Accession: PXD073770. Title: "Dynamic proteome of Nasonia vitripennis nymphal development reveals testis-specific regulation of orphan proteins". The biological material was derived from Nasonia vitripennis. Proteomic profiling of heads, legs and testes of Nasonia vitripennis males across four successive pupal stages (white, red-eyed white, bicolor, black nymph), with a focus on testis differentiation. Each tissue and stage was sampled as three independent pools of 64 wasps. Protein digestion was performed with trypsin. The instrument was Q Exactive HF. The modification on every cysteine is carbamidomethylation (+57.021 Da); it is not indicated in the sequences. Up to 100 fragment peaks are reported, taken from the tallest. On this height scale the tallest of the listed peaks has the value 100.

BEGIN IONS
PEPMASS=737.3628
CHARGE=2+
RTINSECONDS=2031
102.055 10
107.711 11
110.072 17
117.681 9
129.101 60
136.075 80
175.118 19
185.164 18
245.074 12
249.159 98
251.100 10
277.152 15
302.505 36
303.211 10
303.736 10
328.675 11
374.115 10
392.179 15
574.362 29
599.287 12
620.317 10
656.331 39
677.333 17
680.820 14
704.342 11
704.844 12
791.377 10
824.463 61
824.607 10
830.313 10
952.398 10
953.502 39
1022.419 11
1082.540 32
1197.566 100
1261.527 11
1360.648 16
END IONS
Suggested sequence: LYDEESYSAIRK
Confidence: 0.99
Modified residues: none | Theoretical neutral mass: 1472.7147 Da | Error: -2.5 ppm | Explained intensity: 67% | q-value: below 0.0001 | Protein's organism: Nasonia vitripennis
Fragment matches:
102.06 Imm-E
129.10 y1-H2O
136.08 Imm-Y
245.07 int(DE)
249.16 a2
251.10 int(SY)
277.15 b2
303.21 y2
374.12 int(DEE)
392.18 b3
574.36 y5
599.29 y10^2
680.82 y11^2
824.46 y7
953.50 y8
1082.54 y9
1197.57 y10